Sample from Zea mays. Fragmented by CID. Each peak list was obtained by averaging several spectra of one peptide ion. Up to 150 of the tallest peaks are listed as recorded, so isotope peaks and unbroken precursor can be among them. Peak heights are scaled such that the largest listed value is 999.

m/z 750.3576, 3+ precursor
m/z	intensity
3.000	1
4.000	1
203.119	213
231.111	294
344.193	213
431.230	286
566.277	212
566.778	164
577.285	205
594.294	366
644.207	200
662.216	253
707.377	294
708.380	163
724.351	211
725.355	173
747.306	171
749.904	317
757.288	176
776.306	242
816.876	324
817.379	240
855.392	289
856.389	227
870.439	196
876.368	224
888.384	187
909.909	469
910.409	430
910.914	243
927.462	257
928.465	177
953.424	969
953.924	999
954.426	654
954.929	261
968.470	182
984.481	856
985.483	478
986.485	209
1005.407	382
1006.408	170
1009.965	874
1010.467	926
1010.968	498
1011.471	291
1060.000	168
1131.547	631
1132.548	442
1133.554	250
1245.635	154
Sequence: MVISGEGSDEIFGGYLYFHK - 99%
Modifications: none | Calculated monoisotopic mass: 2248.0511 Da | Explained intensity: 81% | Protein's organism: Zea mays | Order not shown by the fragments: M1-V2, G5-E6, G7-D9, Y17-K20
Marked peaks: a2+ 203.119, b2+ 231.111, b3+ 344.193, b4+ 431.230, y9++ 566.277, y9++ 13C 566.778, y4+ 594.294, y5+ 707.377, y5+ 13C 708.380, y14++ 816.876, y14++ 13C 817.379, y6+ 870.439, b9+ 876.368, y16++ 909.909, y16++ 13C 910.409, y16++ 13C2 910.914, y7+ 927.462, y7+ 13C 928.465, y17++ 953.424, y17++ 13C 953.924, y17++ 13C2 954.426, y17++ 13C3 954.929, y8+ 984.481, y8+ 13C 985.483, y8+ 13C2 986.485, b10+ 1005.407, b10+ 13C 1006.408, y18++ 1009.965, y18++ 13C 1010.467, y18++ 13C2 1010.968, y18++ 13C3 1011.471, y9+ 1131.547, y9+ 13C 1132.548, y9+ 13C2 1133.554